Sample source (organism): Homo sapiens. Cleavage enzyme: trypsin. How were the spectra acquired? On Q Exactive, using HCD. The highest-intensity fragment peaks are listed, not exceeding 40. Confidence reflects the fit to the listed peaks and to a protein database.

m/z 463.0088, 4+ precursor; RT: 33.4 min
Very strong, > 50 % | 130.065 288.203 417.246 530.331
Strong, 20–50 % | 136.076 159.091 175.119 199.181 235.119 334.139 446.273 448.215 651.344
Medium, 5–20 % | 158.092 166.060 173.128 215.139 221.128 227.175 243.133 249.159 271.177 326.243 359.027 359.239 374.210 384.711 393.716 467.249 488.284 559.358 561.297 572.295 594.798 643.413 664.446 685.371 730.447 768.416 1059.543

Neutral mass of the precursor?
Subtract 1.00728 from the m/z and multiply the result by 4: 1848.006 Da.

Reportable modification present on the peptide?
No.

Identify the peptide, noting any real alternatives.
PHLSHLTFWSLLELR (very strong, 99%)

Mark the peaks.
{"158.09": "y1-NH3", "159.09": "imm. W", "175.12": "y1", "199.18": "int(LL-CO)", "215.14": "int(LT)", "227.18": "int(LL)", "235.12": "b2", "243.13": "int(LE)", "271.18": "y2-NH3", "288.20": "y2", "384.71": "b7-H2O^2", "393.72": "b7^2", "417.25": "y3", "467.25": "b8^2", "530.33": "y4", "572.30": "b5", "594.80": "b10-H2O^2", "643.41": "y5", "651.34": "b11-H2O^2", "685.37": "b6", "730.45": "y6", "768.42": "b7-H2O"}

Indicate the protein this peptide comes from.
Band 3 anion transport protein (SLC4A1, P02730), residues 97 to 111.

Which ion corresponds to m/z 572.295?
mz=572.295; ion=b5; description=the first 5 residues (PHLSH), charge 1+

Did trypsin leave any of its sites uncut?
The peptide contains none.